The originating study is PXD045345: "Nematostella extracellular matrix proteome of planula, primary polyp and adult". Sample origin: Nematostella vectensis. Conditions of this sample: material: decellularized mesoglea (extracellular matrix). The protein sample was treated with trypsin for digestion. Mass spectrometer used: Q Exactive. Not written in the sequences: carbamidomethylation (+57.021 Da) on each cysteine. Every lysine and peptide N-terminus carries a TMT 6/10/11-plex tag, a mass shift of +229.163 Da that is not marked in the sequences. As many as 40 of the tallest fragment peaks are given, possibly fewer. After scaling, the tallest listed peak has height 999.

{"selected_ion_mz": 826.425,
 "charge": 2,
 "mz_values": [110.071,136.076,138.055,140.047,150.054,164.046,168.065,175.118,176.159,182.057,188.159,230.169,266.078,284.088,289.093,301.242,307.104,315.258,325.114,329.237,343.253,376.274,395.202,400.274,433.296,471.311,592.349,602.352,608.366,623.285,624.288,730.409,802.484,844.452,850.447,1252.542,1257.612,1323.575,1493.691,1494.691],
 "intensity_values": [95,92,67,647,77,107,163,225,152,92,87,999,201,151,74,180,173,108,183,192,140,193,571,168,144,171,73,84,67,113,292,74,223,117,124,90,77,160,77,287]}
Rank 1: VAAMQNLANDGYR, probability 99%
Mods: only the fixed ones
Chemical formula: C67[13C]4H115N20[15N]O22S
Calculated mass: 1650.8351 Da
Cleavages seen: 8 of 12
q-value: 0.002
Source protein: HIT domain-containing protein (NEMVEDRAFT_v1g231092, A7SX81)
Location: 73-85
Fragment annotation:
* 175.118 = y1
* 395.202 = y3
* 329.237 = b1
* 400.274 = b2
* 471.311 = b3
* 602.352 = b4
* 730.409 = b5
* 844.452 = b6
* 301.242 = a1
* 136.076 = Imm-Y
* 230.169 = intact tag